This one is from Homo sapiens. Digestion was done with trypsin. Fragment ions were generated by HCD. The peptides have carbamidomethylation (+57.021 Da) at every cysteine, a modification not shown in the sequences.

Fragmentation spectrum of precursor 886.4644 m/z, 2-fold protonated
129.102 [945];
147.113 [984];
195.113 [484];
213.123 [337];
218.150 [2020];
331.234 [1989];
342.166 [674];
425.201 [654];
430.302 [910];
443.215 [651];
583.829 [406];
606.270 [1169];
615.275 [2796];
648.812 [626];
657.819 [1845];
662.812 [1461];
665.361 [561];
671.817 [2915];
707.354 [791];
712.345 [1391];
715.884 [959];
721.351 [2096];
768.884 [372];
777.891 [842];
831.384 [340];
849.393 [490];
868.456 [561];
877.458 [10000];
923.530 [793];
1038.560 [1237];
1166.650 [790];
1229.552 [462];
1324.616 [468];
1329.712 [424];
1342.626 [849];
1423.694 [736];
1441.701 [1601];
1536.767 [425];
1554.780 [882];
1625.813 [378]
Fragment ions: {"y1": 147.113, "y2": 218.150, "y3": 331.234, "y4": 430.302, "y8": 923.530, "y9": 1038.560, "y10": 1166.650, "y10²⁺": 583.829, "y11": 1329.712, "y11²⁺": 665.361, "y12²⁺": 715.884, "b2": 213.123, "b3": 342.166, "b4": 443.215, "b7": 849.393, "b7²⁺": 425.201, "b10": 1229.552, "b10²⁺": 615.275, "b11": 1342.626, "b11²⁺": 671.817, "b12": 1441.701, "b12²⁺": 721.351, "b13": 1554.780, "b13²⁺": 777.891, "b14": 1625.813, "y1-H2O": 129.102, "b2-H2O": 195.113, "b7-H2O": 831.384, "b11-H2O": 1324.616, "b11-H2O²⁺": 662.812, "b12-H2O": 1423.694, "b12-H2O²⁺": 712.345, "b13-H2O": 1536.767, "b13-H2O²⁺": 768.884, "precursor-H2O²⁺": 877.458}
Peptide candidates:
#1 [Acetyl]-LGETYKDHENIVIAK	0.99
Modifications: acetylation on the N-terminus
Mass error: -0.5 ppm
Protein: Protein disulfide-isomerase (P4HB, P07237)
Residues: 410-424
Order taken from the database: L1-G2, H8-N10